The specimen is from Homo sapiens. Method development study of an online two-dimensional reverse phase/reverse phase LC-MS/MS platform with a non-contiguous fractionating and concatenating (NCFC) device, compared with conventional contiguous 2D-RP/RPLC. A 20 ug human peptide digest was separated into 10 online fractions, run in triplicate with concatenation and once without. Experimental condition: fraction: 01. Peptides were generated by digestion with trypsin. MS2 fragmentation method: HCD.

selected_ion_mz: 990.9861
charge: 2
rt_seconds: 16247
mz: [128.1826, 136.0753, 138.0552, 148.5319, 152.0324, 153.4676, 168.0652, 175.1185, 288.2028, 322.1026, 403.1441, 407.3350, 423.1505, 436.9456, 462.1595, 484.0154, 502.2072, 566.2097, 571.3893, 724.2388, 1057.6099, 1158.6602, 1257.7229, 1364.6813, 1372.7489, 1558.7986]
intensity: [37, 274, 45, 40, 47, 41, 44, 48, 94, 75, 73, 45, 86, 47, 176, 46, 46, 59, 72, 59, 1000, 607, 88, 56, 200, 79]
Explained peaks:
175.1185 y(1)+
288.2028 y(2)+
571.3893 y(5)+
1057.6099 y(9)+
1158.6602 y(10)+
1257.7229 y(11)+
1372.7489 y(12)+
1558.7986 y(14)+
322.1026 b(2)+
423.1505 b(3)+
724.2388 b(6)+
462.1595 b(4)-H2O+
403.1441 internal TGED
136.0753 imm. Y
Candidate sequences:
  [Carbamyl]-DYTGEDVTPQNFLAVLR [near certain]
Modified residues: carbamylation on the N-terminus
Formula: C87H133N23O30
Monoisotopic mass: 1979.9589 Da
Intensity explained: 84%
Protein: Legumain (LGMN, Q99538)
Position in protein: 102-118
Taxon: Homo sapiens
Precursor neutral mass: 1979.958 Da
Order not fixed by the main ion series: D1-Y2, G4-E5, P9-F12, L13-V15